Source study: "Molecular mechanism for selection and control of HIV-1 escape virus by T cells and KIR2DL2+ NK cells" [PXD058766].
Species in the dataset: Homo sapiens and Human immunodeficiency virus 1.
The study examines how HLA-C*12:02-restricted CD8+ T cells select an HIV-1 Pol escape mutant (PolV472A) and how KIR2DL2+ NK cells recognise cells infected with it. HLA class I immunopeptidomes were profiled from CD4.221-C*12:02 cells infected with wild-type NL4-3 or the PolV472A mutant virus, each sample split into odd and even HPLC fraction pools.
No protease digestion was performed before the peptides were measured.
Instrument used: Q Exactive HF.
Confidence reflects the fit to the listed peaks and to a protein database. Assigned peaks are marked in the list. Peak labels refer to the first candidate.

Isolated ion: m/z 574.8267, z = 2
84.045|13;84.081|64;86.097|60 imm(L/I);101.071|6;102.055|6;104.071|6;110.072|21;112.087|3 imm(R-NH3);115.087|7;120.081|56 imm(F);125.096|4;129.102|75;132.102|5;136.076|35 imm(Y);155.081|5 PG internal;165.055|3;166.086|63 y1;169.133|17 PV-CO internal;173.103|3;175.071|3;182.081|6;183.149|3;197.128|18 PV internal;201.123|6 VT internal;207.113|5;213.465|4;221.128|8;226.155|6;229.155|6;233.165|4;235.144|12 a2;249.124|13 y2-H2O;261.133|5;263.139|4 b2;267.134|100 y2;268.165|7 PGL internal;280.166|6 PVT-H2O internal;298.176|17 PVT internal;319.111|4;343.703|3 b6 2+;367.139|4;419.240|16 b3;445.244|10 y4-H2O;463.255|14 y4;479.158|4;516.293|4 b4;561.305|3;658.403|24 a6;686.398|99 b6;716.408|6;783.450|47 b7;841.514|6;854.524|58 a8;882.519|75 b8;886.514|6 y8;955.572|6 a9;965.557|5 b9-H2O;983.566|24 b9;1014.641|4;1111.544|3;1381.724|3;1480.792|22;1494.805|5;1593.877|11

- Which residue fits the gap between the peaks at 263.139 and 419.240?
  Between the peaks lies a gap of 156.101, matching arginine (R), for which the residue mass is 156.101.

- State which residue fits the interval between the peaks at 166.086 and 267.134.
  Gap: 101.048 | Match: threonine (T) | Residue mass: 101.048

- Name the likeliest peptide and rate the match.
  YVRPGLPVTF (prob. 99%)

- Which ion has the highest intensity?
  m/z 267.134: y2, the last 2 residues (TF), charge 1+.

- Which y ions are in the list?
  y1, y2, y4 and y8.

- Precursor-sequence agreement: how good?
  From the calculated m/z, 574.8268, an error of -0.1 ppm follows.